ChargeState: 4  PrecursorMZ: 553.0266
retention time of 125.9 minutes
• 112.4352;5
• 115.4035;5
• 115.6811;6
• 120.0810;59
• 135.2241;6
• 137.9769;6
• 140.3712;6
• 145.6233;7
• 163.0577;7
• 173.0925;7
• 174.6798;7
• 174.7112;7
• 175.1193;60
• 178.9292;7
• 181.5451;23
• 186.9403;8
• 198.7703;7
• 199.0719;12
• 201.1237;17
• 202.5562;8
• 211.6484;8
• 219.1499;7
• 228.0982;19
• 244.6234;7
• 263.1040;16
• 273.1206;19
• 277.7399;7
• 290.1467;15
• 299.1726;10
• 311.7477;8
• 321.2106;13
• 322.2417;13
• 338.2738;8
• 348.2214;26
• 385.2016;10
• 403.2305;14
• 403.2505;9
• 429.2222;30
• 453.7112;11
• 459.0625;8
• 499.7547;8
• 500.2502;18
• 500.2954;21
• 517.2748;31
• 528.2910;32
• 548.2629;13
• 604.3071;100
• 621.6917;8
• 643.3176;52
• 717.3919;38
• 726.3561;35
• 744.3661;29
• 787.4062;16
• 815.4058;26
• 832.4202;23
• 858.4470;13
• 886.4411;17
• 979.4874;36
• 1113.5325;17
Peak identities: 120.0810 (Imm-F), 173.0925 (internal-TA), 175.1193 (y1), 201.1237 (internal-IS), 263.1040 (internal-FD), 273.1206 (y2-NH3), 290.1467 (y2), 403.2305 (y3), 429.2222 (b5), 500.2502 (y4-NH3), 500.2954 (a6), 517.2748 (y4), 528.2910 (b6), 604.3071 (y5), 643.3176 (b7), 717.3919 (y6), 726.3561 (b8-H2O), 744.3661 (b8), 787.4062 (a9), 815.4058 (b9), 832.4202 (y7), 858.4470 (a10), 886.4411 (b10), 979.4874 (y8), 1113.5325 (b13-H2O)
Suggested sequence: RGTGGVDTAATGSVFDISNLDR - very strong, 99%
Chemical formula: C91H149N29O35
Calculated mass: 2208.0771 Da
Mass error: +0.1 ppm
Intensity explained: 70%
Bond coverage: 14 of 21
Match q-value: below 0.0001
Source protein: Creatine kinase U-type, mitochondrial (Ckmt1, P30275)
Protein's organism: Mus musculus
Residues the ladder does not order: R1-G5, T11-V14

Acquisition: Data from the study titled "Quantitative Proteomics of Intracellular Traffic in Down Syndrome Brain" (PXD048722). Source organism: Mus musculus. Sample details: strain: Ts65Dn x B6C3F1 offspring; material: cerebral cortex synaptic fraction; extract: Triton-insoluble synaptic fraction. Peptides were generated by digestion with trypsin. What were the spectra measured on? Orbitrap Fusion.